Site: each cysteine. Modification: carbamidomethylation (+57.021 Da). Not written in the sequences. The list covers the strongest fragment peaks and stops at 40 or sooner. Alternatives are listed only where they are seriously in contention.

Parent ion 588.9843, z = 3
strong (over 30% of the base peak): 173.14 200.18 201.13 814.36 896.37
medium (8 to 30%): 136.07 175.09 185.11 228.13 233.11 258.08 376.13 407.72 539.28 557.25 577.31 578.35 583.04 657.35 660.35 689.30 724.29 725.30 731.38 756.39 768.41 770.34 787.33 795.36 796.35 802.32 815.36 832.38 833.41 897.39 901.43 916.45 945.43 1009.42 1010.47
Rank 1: TVGLATNVLTAM(+15.99)GM(+15.99)VVR
Estimated confidence: 0.99
Alternatives: nothing close
Modifications: oxidation on M12 and oxidation on M14
Cleavages seen: 10 of 16
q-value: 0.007
Identified fragments:
| m/z | ion |
|---|---|
| 175.09 | y1 |
| 577.31 | y5 |
| 724.29 | y6 |
| 795.36 | y7 |
| 896.37 | y8 |
| 1009.42 | y9 |
| 832.38 | y16(2+) |
| 201.13 | b2 |
| 258.08 | b3 |
| 657.35 | b7 |
| 756.39 | b8 |
| 173.14 | a2 |
| 583.04 | prec-18(3+) |
| 578.35 | y5 13C |
| 725.30 | y6 13C |
| 897.39 | y8 13C |
| 1010.47 | y9 13C |

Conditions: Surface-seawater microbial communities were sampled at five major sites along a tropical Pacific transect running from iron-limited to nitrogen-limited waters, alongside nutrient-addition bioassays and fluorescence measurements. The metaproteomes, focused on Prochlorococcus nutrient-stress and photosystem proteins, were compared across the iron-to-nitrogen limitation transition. The sample: organism: marine plankton community; material: filtered near-surface seawater particles. Protease: trypsin. Recorded on Orbitrap Fusion. Fragments were measured at unit resolution, so match them within 0.5 m/z.